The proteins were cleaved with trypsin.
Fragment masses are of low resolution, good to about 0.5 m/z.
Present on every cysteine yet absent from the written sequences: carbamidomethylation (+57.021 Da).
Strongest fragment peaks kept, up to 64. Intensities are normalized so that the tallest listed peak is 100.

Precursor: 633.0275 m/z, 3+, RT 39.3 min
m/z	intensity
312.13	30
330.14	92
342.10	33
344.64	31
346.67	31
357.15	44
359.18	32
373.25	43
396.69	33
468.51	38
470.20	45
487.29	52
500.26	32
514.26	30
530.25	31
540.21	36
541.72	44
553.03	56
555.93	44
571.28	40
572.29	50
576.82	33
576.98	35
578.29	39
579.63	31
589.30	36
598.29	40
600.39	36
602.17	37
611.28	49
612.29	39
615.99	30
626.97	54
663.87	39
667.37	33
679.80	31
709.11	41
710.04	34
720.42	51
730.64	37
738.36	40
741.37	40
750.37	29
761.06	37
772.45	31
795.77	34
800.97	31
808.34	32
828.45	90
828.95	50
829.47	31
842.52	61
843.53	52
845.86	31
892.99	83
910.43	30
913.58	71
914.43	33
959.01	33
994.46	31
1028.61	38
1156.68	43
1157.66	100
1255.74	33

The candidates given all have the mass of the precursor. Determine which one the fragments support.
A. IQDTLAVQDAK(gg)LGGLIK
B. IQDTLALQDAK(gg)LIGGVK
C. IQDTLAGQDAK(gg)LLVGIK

A

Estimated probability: 99%
Peaks accounted for: y3 373.25 | y5 487.29 | y6 600.39 | y7 842.52 | y8 913.58 | y9 1028.61 | y10 1156.68 | y11 1255.74 | y12 2+ 663.87 | y13 2+ 720.42 | y15 2+ 828.45 | y16 2+ 892.99 | b3 357.15 | b5 571.28 | b7 741.37 | precursor-H2O 3+ 626.97 | y8 iso1 914.43